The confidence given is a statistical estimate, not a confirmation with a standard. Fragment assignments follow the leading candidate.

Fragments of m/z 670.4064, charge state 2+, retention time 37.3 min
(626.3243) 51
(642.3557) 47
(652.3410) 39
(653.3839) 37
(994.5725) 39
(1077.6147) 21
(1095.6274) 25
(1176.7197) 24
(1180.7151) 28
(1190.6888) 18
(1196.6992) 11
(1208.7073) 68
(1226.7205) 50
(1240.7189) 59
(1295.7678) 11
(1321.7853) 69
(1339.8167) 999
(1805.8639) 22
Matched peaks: 653.38 -> b5, 994.57 -> b8, 1077.61 -> b9-H2O, 1095.63 -> b9, 1180.72 -> a10, 1190.69 -> b10-H2O, 1208.71 -> b10
Peptide candidates: {"RPRKDLVETLL": "90%"}
Theoretical neutral mass: 1338.7983 Da; Matched intensity: 15%; Cleavages seen: 4 of 10; Protein match: DNA-dependent metalloprotease SPRTN (SPRTN, Q9H040); Precursor neutral mass: 1338.798 Da

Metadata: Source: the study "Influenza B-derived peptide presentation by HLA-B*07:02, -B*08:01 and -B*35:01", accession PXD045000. The sample under study is from Homo sapiens. Experimental condition: strain: C1R.B*07:02; material: B-lymphoblastoid cells; genotype: transfected with HLA-B*07:02; treatment: uninfected; extract: HLA class I peptides immunopurified with W6/32 antibody; fraction: pool 8. Enzyme: none (no digestion step). Spectra were acquired on Q Exactive.